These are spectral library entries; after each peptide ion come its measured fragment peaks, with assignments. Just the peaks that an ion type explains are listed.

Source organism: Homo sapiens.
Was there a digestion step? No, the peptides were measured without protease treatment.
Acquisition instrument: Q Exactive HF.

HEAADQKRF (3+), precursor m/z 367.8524
<84.045, 0.25> (Imm-E-H2O)
<84.082, 0.24> (Imm-K-NH3)
<88.040, 0.06> (Imm-D)
<101.071, 0.09> (Imm-Q)
<110.072, 0.40> (Imm-H)
<120.081, 0.26> (Imm-F)
<239.115, 0.06> (a2)
<249.099, 0.06> (b2-H2O)
<267.110, 0.27> (b2)
<320.136, 0.09> (b3-H2O)
<322.188, 0.11> (y2)
<338.146, 0.10> (b3)
<362.177, 0.06> (precursor-NH3^3)
<409.184, 0.12> (b4)
<413.262, 0.11> (int(QKR))
<418.223, 0.07> (y7^2)
<450.281, 0.12> (y3)
<524.212, 0.43> (b5)
<561.315, 1.00> (y4-NH3)
<578.342, 0.23> (y4)
Match confidence: 99%